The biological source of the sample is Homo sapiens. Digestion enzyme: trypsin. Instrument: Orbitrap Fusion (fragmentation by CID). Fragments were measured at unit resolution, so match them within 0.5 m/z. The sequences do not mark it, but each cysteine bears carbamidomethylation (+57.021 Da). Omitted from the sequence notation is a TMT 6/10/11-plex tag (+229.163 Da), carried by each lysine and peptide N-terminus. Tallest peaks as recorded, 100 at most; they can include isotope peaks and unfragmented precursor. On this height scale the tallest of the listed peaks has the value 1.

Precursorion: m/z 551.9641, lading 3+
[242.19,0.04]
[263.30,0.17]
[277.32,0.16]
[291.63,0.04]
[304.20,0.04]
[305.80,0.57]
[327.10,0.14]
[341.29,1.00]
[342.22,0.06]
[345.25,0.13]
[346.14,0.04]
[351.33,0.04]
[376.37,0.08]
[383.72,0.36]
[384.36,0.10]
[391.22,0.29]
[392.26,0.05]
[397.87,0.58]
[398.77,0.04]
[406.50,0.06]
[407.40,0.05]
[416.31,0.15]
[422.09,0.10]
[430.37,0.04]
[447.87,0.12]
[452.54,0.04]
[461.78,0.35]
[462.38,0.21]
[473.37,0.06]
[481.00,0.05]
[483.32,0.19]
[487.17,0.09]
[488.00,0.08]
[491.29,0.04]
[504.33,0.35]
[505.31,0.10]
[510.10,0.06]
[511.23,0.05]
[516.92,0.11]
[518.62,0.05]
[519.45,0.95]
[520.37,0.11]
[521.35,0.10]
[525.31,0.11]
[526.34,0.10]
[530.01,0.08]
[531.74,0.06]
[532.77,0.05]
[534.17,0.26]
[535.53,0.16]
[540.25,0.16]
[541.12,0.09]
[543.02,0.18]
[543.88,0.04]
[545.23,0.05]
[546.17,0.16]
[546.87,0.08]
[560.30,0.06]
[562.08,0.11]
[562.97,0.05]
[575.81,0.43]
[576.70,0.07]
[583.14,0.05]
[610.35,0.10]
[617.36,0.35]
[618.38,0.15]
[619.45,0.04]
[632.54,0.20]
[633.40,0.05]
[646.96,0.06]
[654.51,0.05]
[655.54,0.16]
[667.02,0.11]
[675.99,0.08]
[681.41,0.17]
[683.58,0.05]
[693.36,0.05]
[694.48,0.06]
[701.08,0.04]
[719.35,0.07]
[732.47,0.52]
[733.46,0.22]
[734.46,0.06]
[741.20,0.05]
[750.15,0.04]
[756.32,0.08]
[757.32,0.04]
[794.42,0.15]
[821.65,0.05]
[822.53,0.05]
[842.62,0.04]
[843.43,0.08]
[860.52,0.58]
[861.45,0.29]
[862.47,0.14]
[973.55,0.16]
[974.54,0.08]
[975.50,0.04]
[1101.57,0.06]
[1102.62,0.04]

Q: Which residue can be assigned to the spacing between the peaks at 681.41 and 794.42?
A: The difference is 113.01, which corresponds to leucine or isoleucine (L/I), residue mass 113.08.

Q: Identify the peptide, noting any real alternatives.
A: DAHGAIQDLLSER, 0.99

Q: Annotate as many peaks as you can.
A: 304.20 y2, 391.22 y3, 504.33 y4, 617.36 y5, 732.47 y6, 860.52 y7, 973.55 y8, 1101.57 y10, 655.54 y12++, 345.25 b1, 416.31 b2, 277.32 b3++, 610.35 b4, 305.80 b4++, 681.41 b5, 341.29 b5++, 794.42 b6, 397.87 b6++, 461.78 b7++, 519.45 b8++, 575.81 b9++, 632.54 b10++, 675.99 b11++, 843.43 y7-NH3, 667.02 b11-H2O++, 525.31 a3, 546.17 parent-H2O+++, 392.26 y3 isotope, 505.31 y4 isotope, 618.38 y5 isotope, 733.46 y6 isotope, 861.45 y7 isotope, 974.54 y8 isotope, 1102.62 y10 isotope